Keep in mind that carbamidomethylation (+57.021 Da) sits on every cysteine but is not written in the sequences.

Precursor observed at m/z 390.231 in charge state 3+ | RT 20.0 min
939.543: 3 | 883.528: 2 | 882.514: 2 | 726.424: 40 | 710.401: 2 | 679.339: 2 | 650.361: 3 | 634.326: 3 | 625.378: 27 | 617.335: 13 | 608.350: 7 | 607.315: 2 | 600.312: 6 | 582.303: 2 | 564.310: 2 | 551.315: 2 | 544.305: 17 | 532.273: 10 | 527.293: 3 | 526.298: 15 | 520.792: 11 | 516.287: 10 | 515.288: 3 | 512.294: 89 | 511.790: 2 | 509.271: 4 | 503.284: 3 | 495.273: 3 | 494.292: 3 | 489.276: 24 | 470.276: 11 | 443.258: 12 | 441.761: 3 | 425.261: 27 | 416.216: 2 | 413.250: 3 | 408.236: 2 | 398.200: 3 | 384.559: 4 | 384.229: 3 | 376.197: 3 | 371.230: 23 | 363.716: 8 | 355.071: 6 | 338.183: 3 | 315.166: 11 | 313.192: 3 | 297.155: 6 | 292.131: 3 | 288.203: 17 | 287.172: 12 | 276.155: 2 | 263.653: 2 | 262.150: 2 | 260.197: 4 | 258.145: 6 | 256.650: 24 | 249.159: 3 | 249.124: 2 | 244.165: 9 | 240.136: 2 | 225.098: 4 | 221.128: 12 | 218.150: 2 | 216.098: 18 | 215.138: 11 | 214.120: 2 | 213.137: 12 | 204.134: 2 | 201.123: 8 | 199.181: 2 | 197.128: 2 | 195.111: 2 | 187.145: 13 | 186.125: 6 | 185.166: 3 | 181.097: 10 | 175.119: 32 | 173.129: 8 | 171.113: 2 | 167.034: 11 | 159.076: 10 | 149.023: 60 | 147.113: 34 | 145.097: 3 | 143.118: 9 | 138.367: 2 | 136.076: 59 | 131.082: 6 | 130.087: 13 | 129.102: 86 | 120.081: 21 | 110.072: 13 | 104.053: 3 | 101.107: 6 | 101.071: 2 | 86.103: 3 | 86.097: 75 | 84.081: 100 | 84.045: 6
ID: KTGGVTISHLR
P(correct): 99%
Modifications: none
Molecular formula: C50H89N17O15
Explained intensity: 61%
Backbone bonds with an ion: 10 of 10
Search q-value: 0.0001
Precursor neutral mass: 1167.671 Da
Order not fixed by the main ion series: none
Annotation: 175.119 (y1+), 288.203 (y2+), 425.261 (y3+), 213.137 (y3++), 512.294 (y4+), 256.650 (y4++), 625.378 (y5+), 313.192 (y5++), 726.424 (y6+), 363.716 (y6++), 413.250 (y7++), 882.514 (y8+), 441.761 (y8++), 939.543 (y9+), 470.276 (y9++), 520.792 (y10++), 287.172 (b3+), 443.258 (b5+), 544.305 (b6+), 408.236 (y3-NH3+), 608.350 (y5-NH3+), 511.790 (y10-H2O++), 526.298 (b6-H2O+), 263.653 (b6-H2O++), 489.276 (b10-NH3++), 101.107 (a1+), 384.229 (precursor-H2O+++), 384.559 (precursor-NH3+++), 131.082 (internal-TG-CO), 159.076 (internal-TG), 173.129 (internal-VT-CO), 187.145 (internal-TI-CO), 197.128 (internal-TI-H2O), 201.123 (internal-VT), 214.120 (internal-GGV), 215.138 (internal-TI), 216.098 (internal-TGG), 225.098 (internal-SH), 240.136 (internal-GVT-H2O), 258.145 (internal-GVT), 315.166 (internal-TGGV), 338.183 (internal-ISH), 371.230 (internal-GVTI), 84.081 (imm(K-NH3)), 86.097 (imm(L/I)), 110.072 (imm(H))

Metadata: Digestion: trypsin.